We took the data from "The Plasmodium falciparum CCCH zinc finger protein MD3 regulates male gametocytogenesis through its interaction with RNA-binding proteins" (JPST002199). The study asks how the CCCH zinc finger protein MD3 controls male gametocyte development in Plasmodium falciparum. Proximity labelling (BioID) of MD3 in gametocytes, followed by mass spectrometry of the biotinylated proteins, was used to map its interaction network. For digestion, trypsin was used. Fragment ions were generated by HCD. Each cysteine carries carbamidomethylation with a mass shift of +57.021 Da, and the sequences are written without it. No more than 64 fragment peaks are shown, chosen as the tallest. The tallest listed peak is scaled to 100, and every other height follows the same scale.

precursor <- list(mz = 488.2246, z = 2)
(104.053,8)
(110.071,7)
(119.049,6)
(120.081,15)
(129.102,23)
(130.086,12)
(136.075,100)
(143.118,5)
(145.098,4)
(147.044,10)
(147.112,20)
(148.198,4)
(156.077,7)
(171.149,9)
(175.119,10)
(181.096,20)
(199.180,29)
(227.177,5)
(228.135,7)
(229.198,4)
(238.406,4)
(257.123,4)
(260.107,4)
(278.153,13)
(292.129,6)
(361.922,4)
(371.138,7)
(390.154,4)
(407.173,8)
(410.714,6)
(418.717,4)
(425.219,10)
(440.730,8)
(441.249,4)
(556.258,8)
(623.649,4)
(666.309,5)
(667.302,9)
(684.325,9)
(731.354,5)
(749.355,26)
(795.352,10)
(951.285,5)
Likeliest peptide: YQQMFMK [99%]
Molecular formula: C44H66N10O11S2
Precursor error: -0.8 ppm
Bond coverage: 5 of 6
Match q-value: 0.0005
Measured neutral mass: 974.435 Da
Marked peaks:
(104.053,8) (immonium M)
(110.071,7) (?)
(119.049,6) (?)
(120.081,15) (immonium F)
(129.102,23) (y1-H2O)
(130.086,12) (y1-NH3)
(136.075,100) (immonium Y)
(143.118,5) (?)
(145.098,4) (?)
(147.044,10) (?)
(147.112,20) (y1)
(148.198,4) (?)
(156.077,7) (?)
(171.149,9) (?)
(175.119,10) (?)
(181.096,20) (?)
(199.180,29) (?)
(227.177,5) (?)
(228.135,7) (?)
(229.198,4) (?)
(238.406,4) (?)
(257.123,4) (int. QQ)
(260.107,4) (int. QM)
(278.153,13) (y2)
(292.129,6) (b2)
(361.922,4) (?)
(371.138,7) (?)
(390.154,4) (?)
(407.173,8) (int. QMF)
(410.714,6) (?)
(418.717,4) (?)
(425.219,10) (y3)
(440.730,8) (?)
(441.249,4) (?)
(556.258,8) (y4)
(623.649,4) (?)
(666.309,5) (?)
(667.302,9) (y5-NH3)
(684.325,9) (y5)
(731.354,5) (?)
(749.355,26) (?)
(795.352,10) (y6-NH3)
(951.285,5) (?)